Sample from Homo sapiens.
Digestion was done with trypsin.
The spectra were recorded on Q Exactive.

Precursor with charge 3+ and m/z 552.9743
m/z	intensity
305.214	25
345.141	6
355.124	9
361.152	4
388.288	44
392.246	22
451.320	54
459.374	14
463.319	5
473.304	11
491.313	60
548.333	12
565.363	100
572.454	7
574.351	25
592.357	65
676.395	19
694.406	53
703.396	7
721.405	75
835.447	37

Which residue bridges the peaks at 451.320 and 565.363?
It works out to 114.043, which fits asparagine (N) (residue mass 114.043).

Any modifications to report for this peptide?
Yes. Modification entry: a TMTpro tag on the N-terminus and a TMTpro tag on K9.

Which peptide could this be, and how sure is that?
{"[TMTpro]-SVTENQENK[TMTpro]": "99%"}

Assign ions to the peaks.
y1	451.320
y2	565.363
y3	694.406
b1	392.246
b2	491.313
b3	592.357
b4	721.405
b5	835.447
y2-NH3	548.333
y3-H2O	676.395
b2-H2O	473.304
b3-H2O	574.351
b4-H2O	703.396
a2	463.319
int(TEN)	345.141
intact tag	305.214

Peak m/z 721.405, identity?
The identity of the m/z 721.405 peak is b4: the first 4 residues (SVTE), charge 1+.